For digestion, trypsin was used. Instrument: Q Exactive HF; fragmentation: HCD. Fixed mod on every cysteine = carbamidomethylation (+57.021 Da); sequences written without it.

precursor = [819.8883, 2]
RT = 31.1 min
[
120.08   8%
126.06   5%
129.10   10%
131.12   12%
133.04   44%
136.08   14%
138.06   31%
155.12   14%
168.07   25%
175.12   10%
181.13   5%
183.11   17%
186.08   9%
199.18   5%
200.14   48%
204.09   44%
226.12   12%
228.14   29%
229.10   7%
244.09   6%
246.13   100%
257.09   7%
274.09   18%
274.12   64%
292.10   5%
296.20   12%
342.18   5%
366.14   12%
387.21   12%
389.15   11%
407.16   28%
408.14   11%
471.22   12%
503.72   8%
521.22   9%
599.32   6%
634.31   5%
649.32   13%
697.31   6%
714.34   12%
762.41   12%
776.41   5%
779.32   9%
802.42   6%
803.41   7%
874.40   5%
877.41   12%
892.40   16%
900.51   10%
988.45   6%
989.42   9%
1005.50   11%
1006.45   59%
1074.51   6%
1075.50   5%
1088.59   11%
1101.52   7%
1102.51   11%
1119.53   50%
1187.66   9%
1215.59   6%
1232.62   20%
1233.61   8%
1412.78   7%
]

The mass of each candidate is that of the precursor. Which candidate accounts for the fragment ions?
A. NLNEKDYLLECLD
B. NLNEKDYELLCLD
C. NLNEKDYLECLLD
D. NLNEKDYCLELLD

Best fit: B
For the b and y ions, the match counts are 8 for A, 11 for B, 7 for C and 6 for D.

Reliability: very strong, 99%
Peak annotations:
y3 407.16
b2 228.14
b3 342.18
b4 471.22
b5 599.32
b6 714.34
b7 877.41
b8 1006.45
b8^2 503.72
b9 1119.53
b10 1232.62
y3-H2O 389.15
b6-NH3 697.31
b8-H2O 988.45
b8-NH3 989.42
b9-H2O 1101.52
b9-NH3 1102.51
b10-NH3 1215.59
a2 200.14
LLC internal 387.21
DYE internal 408.14
DYEL internal 521.22
imm(C(cam)) 133.04
imm(Y) 136.08